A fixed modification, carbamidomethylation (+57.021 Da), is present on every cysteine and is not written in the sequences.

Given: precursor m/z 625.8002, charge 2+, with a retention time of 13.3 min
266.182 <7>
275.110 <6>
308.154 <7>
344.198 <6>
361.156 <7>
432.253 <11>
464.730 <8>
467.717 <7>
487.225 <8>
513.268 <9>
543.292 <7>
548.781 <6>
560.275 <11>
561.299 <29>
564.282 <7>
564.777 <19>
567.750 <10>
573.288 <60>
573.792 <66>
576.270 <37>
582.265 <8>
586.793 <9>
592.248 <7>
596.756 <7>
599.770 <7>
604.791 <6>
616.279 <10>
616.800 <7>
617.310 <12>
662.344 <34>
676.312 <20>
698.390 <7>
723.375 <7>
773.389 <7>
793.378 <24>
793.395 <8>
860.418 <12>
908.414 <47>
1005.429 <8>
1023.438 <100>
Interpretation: VKDDMTEVTGR
Estimated confidence: 0.99
Chemical formula: C50H87N15O20S; Precursor error: -9.1 ppm; Explained intensity: 44%; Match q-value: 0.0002; Protein match: Protein argonaute-1 (AGO1, Q9UL18); Residues: 399-409
Ions assigned: y4 at 432.253 | y5 at 561.299 | y6 at 662.344 | y7 at 793.395 | y8 at 908.414 | y9 at 1023.438 | y10(2+) at 576.270 | y5-18 at 543.292 | y9-18 at 1005.429 | y10-17(2+) at 567.750 | prec-18(2+) at 616.800

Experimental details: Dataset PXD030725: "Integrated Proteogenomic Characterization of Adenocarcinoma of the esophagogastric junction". Origin (species): Homo sapiens. Tissue ground under liquid nitrogen, lysed, TCA precipitated, trypsin digested; phosphopeptides enriched by IMAC; nanoElute reversed-phase gradient, timsTOF Pro in PASEF mode. The sample: material: esophagogastric junction tissue. Cleavage enzyme: trypsin.